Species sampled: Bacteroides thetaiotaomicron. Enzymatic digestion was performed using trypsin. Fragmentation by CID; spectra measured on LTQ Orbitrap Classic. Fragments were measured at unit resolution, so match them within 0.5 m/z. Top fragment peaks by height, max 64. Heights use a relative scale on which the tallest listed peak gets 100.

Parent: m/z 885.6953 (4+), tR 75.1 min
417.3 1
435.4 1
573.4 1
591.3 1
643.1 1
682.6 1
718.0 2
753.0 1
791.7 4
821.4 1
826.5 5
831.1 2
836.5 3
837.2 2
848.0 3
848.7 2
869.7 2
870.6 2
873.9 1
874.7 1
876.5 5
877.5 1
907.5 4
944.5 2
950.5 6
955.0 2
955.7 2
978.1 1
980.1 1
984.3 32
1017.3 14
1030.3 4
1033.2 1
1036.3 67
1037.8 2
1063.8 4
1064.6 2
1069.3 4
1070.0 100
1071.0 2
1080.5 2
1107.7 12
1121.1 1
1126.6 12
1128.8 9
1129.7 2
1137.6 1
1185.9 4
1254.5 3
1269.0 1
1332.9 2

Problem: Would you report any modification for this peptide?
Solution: Modifications to report: none.

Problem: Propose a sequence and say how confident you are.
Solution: YGITGVTEIVHNPSYDVLFAEETKPGLEGFEK - secure

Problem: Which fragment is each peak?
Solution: 791.7 = y14 2+, 836.5 = y22 3+, 848.0 = y15 2+, 869.7 = y23 3+, 876.5 = y8, 877.5 = y8 isotope, 984.3 = y26 3+, 1017.3 = y27 3+, 1036.3 = y18 2+ or y28 3+, 1070.0 = y29 3+, 1107.7 = y30 3+, 1126.6 = y31 3+, 1128.8 = y20 2+, 1185.9 = y21 2+, 1254.5 = y22 2+

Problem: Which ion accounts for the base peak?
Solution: The identity of the m/z 1070.0 peak is y29 3+: the last 29 residues (TGVTEIVHNPSYDVLFAEETKPGLEGFEK), charge 3+.